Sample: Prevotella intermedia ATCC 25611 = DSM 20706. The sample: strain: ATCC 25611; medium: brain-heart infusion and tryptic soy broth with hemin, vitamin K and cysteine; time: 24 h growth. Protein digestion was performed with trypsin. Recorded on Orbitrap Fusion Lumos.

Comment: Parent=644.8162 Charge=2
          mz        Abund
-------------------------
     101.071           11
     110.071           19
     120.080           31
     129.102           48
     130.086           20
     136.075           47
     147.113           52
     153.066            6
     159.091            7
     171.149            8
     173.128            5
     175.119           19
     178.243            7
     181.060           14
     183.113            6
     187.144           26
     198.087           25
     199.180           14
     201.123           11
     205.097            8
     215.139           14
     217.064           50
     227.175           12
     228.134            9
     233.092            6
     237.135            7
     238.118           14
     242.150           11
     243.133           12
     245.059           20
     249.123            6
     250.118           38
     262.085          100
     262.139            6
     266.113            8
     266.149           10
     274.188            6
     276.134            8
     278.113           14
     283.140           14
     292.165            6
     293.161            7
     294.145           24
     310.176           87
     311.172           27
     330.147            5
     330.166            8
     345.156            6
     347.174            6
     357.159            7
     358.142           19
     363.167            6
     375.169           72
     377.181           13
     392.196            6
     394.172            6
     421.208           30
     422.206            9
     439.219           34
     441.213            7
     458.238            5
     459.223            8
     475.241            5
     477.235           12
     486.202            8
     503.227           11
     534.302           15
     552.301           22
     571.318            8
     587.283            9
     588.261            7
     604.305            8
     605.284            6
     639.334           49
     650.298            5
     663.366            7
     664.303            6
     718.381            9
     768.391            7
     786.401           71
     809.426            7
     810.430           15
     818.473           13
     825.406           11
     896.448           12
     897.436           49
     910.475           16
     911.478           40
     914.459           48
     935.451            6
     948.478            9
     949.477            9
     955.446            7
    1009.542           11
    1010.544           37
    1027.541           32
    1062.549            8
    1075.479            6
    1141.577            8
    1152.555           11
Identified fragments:
147.113,y1 +K
310.176,y2 +Y
439.219,y3 +E
552.301,y4 +I
639.334,y5 +S
786.401,y6 +F
914.459,y7 +Q
1027.541,y8 +L
1141.577,y9 +N
262.085,b2 +M[Oxidation]N
375.169,b3 +L
503.227,b4 +Q
650.298,b5 +F
129.102,y1-H2O
130.086,y1-NH3
292.165,y2-H2O
421.208,y3-H2O
768.391,y6-H2O
896.448,y7-H2O
897.436,y7-NH3
1009.542,y8-H2O
198.087,b2-CH4SO
245.059,b2-NH3
311.172,b3-CH4SO
357.159,b3-H2O
358.142,b3-NH3
486.202,b4-NH3
347.174,a3
173.128,int SI-CO
183.113,int SI-H2O
201.123,int SI
215.139,int IE-CO
228.134,int NL
242.150,int LQ
243.133,int IE
276.134,int QF
330.166,int SIE
345.156,int QFS-H2O
363.167,int QFS
477.235,int FSIE
101.071,imm Q
120.080,imm F
136.075,imm Y
Match: M[Oxidation]NLQFSIEYK (99%)
Mods: oxidation on M1; Calculated mass: 1287.6169 Da; Bonds covered: 9 of 9; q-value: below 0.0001; Precursor neutral mass: 1287.618 Da